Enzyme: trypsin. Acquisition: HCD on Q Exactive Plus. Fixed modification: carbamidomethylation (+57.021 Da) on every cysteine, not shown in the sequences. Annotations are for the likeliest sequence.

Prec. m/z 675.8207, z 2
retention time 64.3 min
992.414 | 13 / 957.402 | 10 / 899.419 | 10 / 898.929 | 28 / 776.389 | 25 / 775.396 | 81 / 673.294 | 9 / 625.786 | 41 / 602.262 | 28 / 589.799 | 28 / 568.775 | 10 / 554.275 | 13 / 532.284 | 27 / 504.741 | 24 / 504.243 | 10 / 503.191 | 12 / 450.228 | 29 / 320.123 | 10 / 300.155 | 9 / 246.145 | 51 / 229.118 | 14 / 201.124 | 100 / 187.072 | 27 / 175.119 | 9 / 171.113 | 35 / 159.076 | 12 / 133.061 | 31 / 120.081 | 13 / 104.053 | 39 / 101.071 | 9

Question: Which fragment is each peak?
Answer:
133.061 → y2 +GG
246.145 → y3 +I
187.072 → b2 +DA
503.191 → b5 +MGQ
602.262 → b6 +V
673.294 → b7 +A
992.414 → b10 +DFG
159.076 → a2
320.123 → int DFG
101.071 → Q immonium
104.053 → M immonium
120.081 → F immonium

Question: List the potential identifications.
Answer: DAMGQVADFGLIGG [0.99]

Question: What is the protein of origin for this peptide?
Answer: Glycine--tRNA ligase beta subunit (glyS, A0A0H3C804), residues 679 to 692.

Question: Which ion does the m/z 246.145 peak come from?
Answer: The peak at m/z 246.145 is the ion y3, which here means the last 3 residues (IGG), charge 1+.

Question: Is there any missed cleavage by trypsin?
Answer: Missed sites: 0.